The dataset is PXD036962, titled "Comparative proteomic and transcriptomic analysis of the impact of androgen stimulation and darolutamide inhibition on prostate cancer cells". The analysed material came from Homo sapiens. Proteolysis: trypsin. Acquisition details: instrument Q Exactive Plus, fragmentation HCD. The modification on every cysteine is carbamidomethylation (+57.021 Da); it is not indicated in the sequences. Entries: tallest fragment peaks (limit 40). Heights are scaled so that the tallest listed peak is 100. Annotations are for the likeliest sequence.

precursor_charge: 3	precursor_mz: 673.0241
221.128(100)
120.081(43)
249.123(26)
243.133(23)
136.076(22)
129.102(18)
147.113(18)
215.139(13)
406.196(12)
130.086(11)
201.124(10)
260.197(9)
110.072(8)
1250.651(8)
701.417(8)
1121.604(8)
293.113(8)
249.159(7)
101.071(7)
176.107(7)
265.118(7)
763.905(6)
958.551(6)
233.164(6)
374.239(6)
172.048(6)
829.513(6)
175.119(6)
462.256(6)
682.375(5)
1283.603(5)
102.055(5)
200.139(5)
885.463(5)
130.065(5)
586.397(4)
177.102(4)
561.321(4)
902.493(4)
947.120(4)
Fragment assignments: y1 at 147.113 | y2 at 260.197 | y3 at 374.239 | y5 at 586.397 | y6 at 701.417 | y7 at 829.513 | y8 at 958.551 | y9 at 1121.604 | y9++ at 561.321 | y10 at 1250.651 | y11++ at 682.375 | y12++ at 763.905 | b2 at 249.123 | y1-H2O at 129.102 | y1-NH3 at 130.086 | a2 at 221.128 | internal LE-CO at 215.139 | internal LE at 243.133 | internal EY-CO at 265.118 | internal EY at 293.113 | internal LEY at 406.196 | immonium E at 102.055 | immonium F at 120.081 | immonium Y at 136.076
Shortlist:
1) TFLEYLEYEKDVLNIK (prob. 0.99)
Formula: C95H145N19O29; Precursor mass error: +2.4 ppm; Matched intensity: 80%; Backbone bonds with an ion: 12 of 15; Protein match: Rab3 GTPase-activating protein non-catalytic subunit (RAB3GAP2, Q9H2M9); Measured neutral mass: 2016.050 Da; Stretches of unproven order: T1-F2, L3-E4, V12-L13